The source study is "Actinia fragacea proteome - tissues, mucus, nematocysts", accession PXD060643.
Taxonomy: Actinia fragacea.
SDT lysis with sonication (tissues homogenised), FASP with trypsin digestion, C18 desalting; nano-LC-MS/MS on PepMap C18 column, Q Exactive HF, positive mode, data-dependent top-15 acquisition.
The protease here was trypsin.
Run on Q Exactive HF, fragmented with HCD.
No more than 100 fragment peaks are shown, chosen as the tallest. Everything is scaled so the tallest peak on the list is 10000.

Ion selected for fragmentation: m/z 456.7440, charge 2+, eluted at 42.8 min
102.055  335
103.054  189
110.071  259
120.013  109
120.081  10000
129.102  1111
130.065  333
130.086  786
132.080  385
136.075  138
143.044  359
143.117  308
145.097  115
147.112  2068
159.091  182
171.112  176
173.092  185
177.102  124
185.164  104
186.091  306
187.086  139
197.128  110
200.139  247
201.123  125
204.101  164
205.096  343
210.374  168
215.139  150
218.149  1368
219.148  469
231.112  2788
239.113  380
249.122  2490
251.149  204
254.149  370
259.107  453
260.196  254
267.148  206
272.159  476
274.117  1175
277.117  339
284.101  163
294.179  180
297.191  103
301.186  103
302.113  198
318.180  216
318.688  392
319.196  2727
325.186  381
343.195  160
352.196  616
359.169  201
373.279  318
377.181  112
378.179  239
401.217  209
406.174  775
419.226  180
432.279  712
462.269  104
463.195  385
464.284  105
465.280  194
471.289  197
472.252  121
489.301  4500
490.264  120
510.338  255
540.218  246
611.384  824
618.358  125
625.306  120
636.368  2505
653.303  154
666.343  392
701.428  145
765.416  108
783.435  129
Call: EFFGITAK (almost certain)
Mods: none | Chemical formula: C44H65N9O12 | Monoisotopic mass: 911.4753 Da | Share of listed intensity explained: 71% | Protein: Protein disulfide-isomerase (LOC116295368, A0A6P8I2E5) | Precursor neutral mass: 911.473 Da | Order not fixed by the main ion series: none
Peaks accounted for:
147.112  y1
218.149  y2
319.196  y3
432.279  y4
489.301  y5
636.368  y6
318.688  y6^2
783.435  y7
277.117  b2
129.102  y1-H2O
130.086  y1-NH3
200.139  y2-H2O
201.123  y2-NH3
301.186  y3-H2O
471.289  y5-H2O
618.358  y6-H2O
259.107  b2-H2O
406.174  b3-H2O
463.195  b4-H2O
102.055  a1
249.122  a2
143.117  internal GI-CO
145.097  internal TA-CO
171.112  internal GI
173.092  internal TA
177.102  internal FG-CO
197.128  internal IT-H2O
205.096  internal FG
215.139  internal IT
254.149  internal GIT-H2O
272.159  internal GIT
318.180  internal FGI
343.195  internal GITA
419.226  internal FGIT
120.081  F immonium